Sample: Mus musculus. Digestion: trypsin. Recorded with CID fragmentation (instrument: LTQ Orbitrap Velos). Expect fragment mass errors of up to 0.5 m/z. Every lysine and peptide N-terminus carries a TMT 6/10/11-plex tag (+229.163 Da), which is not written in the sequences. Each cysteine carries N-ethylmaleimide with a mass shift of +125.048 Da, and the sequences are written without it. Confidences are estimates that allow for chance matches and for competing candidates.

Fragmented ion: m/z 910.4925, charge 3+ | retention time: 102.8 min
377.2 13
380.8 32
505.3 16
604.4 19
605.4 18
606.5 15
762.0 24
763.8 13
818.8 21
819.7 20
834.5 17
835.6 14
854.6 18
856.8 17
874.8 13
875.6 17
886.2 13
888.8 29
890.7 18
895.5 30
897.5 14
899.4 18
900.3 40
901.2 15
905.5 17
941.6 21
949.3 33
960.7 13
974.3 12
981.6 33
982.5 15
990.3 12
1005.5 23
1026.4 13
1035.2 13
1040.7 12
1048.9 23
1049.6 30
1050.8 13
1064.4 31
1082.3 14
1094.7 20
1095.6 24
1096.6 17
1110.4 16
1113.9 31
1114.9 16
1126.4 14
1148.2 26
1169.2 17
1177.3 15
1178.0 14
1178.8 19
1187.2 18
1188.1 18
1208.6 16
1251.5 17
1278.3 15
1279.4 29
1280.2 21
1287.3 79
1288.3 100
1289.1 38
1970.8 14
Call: FQESLFIINNFANSDRPMK (99%)
Modifications: only the fixed ones
Molecular formula: C118[13C]8H195N29[15N]2O34S
Mass error: +5.3 ppm
Share of listed intensity explained: 22%
Species: Mus musculus
Measured neutral mass: 2728.456 Da
Peak identities: b1 (377.2), y4^2 (380.8), b2 (505.3), y3 (604.4), y11^2 (762.0), y12^2 or b12-H2O^2 (818.8), b5 (834.5), y5 (875.6), b6 (981.6), b6 13C (982.5), y15^2 (1005.5), y16^2 (1048.9), b7 (1094.7), y18^2 (1177.3), b18^2 (1178.0)